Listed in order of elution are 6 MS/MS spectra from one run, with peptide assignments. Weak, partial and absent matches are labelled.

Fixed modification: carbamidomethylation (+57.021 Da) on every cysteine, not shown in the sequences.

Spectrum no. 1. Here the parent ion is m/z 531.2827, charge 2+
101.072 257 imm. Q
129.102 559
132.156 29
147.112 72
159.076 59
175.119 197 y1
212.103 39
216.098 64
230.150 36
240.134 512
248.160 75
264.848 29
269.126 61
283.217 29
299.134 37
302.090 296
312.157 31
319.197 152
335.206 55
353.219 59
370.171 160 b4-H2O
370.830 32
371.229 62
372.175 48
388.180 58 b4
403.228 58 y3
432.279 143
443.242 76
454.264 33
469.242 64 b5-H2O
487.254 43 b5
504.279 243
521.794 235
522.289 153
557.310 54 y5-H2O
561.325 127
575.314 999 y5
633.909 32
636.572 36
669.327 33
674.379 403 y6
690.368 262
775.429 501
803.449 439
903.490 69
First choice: TAQSVTADLR
How sure: 90%
PTMs: none
Elemental formula: C43H76N14O17
Explained intensity: 33%
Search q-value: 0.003
Order not shown by the fragments: T1-S4, T6-A7, D8-L9
Probable second peptide in the scan: EKIEEIATK (2+), giving 147.112 y1; 248.160 y2; 319.197 y3; 371.229 b3; 432.279 y4; 561.325 y5; 690.368 y6; 803.449 y7

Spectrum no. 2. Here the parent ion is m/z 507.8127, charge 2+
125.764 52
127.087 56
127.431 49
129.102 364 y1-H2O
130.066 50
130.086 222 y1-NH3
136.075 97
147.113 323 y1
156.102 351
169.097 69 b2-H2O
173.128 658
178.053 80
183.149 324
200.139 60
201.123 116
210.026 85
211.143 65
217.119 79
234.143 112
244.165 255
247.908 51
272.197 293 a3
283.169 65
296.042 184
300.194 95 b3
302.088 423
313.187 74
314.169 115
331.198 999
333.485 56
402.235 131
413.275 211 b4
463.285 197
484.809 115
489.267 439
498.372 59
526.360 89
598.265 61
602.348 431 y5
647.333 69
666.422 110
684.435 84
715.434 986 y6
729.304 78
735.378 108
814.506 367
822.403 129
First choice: VSLLQLDVK
How sure: 80%
Other possibilities: VSLLLQDVK (prob. 5%)
The order of two neighbouring residues is in doubt.

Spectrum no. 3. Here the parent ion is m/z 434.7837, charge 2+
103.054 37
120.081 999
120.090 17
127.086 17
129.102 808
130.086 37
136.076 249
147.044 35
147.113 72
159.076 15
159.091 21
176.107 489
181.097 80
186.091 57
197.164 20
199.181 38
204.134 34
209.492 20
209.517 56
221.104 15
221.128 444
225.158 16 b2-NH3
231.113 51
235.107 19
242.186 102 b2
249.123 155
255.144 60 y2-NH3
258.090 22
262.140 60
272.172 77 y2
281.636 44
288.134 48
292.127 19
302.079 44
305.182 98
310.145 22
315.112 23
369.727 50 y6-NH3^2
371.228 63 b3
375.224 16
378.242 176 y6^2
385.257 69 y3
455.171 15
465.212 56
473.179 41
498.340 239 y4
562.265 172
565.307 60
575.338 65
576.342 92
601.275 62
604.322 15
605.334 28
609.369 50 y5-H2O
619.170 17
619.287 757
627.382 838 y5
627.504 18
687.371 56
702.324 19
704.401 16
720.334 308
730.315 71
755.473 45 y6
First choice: LKEIIPR
How sure: 99%
PTMs: none
Elemental formula: C40H73N11O10
Explained intensity: 23%
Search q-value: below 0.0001
Order not shown by the fragments: P6-R7

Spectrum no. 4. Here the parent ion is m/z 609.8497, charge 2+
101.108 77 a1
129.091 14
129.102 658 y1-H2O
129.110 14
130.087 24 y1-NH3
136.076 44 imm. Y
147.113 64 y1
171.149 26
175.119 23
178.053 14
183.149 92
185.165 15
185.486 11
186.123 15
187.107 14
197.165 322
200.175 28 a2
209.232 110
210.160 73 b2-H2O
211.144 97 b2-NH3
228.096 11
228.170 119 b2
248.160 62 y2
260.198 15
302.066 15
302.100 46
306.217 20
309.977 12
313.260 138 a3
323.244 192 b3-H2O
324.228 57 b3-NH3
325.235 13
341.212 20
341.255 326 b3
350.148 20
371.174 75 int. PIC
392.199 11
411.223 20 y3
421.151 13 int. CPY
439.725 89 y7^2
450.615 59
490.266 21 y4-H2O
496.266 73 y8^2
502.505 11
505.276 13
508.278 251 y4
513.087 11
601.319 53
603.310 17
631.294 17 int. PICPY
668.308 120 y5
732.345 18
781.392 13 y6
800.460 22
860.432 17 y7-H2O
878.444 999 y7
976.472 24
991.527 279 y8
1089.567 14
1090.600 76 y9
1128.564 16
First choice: KVIPICPYTK
How sure: 99%
PTMs: only the fixed ones
Elemental formula: C57H95N13O14S
Explained intensity: 78%
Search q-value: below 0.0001
Order not shown by the fragments: none

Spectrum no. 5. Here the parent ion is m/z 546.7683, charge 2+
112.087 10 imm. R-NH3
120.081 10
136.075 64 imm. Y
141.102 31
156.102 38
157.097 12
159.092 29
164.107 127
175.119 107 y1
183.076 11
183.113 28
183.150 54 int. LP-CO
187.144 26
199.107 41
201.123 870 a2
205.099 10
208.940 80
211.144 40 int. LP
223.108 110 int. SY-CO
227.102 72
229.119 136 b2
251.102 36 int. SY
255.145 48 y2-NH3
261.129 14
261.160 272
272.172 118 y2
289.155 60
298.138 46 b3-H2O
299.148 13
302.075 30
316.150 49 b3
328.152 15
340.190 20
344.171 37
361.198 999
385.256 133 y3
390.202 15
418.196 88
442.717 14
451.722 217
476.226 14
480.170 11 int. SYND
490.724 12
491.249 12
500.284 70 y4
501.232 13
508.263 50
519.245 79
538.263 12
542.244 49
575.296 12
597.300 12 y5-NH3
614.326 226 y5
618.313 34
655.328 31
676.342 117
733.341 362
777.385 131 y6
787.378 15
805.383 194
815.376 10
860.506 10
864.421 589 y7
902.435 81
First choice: DISYNDLPR
How sure: 99%
PTMs: none
Elemental formula: C47H73N13O17
Explained intensity: 46%
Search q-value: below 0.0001
Order not shown by the fragments: D1-I2

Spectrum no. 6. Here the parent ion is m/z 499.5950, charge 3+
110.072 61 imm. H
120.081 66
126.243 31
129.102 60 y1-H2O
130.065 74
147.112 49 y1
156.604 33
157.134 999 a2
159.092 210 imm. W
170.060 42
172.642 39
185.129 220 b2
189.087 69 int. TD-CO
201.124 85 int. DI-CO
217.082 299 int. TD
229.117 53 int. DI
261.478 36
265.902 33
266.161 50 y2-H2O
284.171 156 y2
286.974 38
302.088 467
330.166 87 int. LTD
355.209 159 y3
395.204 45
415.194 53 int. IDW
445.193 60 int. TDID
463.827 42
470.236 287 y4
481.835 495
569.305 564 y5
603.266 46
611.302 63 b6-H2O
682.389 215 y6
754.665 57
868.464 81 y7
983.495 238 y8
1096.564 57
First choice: ALTDIDWLVDAHK
How sure: 99%
PTMs: none
Elemental formula: C68H105N17O21
Explained intensity: 72%
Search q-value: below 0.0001
Order not shown by the fragments: A1-L2, T3-I5

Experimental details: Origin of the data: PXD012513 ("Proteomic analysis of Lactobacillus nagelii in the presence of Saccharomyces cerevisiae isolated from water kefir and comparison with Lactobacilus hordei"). Sample details: organism: Liquorilactobacillus hordei; strain: TMW 1.1822; material: whole culture cells; treatment: none (single culture); time: 10 hour; medium: water kefir medium. The digesting enzyme was trypsin. How were the spectra acquired? On Q Exactive HF, using HCD.